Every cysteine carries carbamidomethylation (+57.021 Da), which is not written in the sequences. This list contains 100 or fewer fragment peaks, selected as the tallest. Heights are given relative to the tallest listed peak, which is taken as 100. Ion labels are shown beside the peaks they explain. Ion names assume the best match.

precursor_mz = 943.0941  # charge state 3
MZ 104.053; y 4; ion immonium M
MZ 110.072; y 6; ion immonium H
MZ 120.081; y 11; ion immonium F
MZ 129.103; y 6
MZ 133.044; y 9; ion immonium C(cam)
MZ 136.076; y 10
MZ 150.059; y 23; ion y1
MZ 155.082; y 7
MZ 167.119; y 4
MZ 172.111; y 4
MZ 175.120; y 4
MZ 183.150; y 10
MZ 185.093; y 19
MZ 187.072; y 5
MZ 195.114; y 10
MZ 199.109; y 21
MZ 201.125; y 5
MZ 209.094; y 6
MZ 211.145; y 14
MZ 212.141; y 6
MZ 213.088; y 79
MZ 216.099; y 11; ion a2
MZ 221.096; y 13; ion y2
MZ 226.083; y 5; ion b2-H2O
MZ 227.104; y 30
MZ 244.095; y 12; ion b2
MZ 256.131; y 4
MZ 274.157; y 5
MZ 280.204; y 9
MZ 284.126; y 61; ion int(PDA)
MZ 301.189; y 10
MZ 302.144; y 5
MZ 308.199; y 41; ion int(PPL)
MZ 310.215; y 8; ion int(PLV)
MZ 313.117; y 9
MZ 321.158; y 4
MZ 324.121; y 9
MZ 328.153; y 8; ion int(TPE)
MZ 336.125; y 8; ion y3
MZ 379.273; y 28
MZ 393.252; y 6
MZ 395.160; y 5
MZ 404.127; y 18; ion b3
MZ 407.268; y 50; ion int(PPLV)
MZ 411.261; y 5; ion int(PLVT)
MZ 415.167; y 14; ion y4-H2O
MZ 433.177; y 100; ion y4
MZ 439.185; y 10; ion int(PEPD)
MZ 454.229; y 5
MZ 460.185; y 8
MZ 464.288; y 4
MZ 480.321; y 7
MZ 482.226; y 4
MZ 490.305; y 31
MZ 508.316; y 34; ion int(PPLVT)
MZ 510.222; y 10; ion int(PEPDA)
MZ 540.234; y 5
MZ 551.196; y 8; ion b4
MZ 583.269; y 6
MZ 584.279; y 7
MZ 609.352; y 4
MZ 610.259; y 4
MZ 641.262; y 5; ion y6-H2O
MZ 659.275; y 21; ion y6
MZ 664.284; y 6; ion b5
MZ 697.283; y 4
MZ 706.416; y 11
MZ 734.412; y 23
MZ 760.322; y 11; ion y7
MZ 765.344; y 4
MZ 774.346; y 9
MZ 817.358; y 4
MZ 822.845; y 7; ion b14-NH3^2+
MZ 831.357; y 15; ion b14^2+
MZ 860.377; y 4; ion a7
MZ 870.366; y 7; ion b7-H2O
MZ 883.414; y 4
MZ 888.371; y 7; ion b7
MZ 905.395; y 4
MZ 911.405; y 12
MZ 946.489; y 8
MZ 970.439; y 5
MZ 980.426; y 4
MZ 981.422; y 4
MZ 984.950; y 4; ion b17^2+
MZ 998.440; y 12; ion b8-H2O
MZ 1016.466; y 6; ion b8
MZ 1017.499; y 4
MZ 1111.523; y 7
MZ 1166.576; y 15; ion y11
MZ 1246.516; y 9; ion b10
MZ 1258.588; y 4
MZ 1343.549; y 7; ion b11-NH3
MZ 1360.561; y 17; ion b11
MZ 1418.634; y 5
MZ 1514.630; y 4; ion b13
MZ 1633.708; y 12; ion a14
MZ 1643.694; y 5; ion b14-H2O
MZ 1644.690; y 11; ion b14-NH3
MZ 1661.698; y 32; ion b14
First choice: NECFLSHKDDNPGFPPLVTPEPDAM
Probability correct: 99%
Next best: none in contention
PTMs: only the fixed ones
Molecular formula: C124H183N31O41S2
Calculated mass: 2826.2629 Da
Explained intensity: 56%
Bonds covered: 17 of 24
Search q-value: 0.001
Protein's organism: Zalophus californianus
Precursor neutral mass: 2826.260 Da
Order taken from the database: N1-E2, S6-H7, P12-G13, P15-L17, P20-E21

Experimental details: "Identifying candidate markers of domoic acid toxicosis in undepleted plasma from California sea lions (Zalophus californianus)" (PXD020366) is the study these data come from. The sample analysed here came from Zalophus californianus. Sample conditions: material: plasma, undepleted. Digestion protease: trypsin. Analysis was carried out on Orbitrap Fusion Lumos.